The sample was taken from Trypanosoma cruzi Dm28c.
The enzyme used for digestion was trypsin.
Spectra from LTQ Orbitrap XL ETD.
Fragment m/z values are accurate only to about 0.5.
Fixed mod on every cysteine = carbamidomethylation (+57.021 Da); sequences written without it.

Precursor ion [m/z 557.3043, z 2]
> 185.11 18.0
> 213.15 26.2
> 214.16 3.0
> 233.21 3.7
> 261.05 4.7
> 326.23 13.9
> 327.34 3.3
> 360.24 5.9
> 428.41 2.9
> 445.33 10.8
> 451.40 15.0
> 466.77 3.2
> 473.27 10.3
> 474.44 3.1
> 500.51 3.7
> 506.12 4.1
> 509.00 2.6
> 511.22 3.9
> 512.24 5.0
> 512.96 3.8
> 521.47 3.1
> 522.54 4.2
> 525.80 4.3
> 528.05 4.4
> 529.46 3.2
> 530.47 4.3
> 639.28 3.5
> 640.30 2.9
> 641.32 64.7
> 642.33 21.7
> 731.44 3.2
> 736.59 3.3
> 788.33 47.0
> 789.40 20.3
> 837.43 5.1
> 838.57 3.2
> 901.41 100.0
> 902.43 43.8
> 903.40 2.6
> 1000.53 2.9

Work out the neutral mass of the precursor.
It comes to 1112.594 Da, via (m/z − 1.00728) × 2.

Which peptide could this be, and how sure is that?
LVLFPM[Oxidation]SYK
Estimated confidence: 0.99

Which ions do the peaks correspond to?
641.32 [y5] | 788.33 [y6] | 901.41 [y7] | 451.40 [y7²⁺] | 1000.53 [y8] | 213.15 [b2] | 326.23 [b3] | 473.27 [b4] | 185.11 [a2] | 445.33 [a4] | 474.44 [b4 isotope] | 642.33 [y5 isotope] | 789.40 [y6 isotope] | 902.43 [y7 isotope]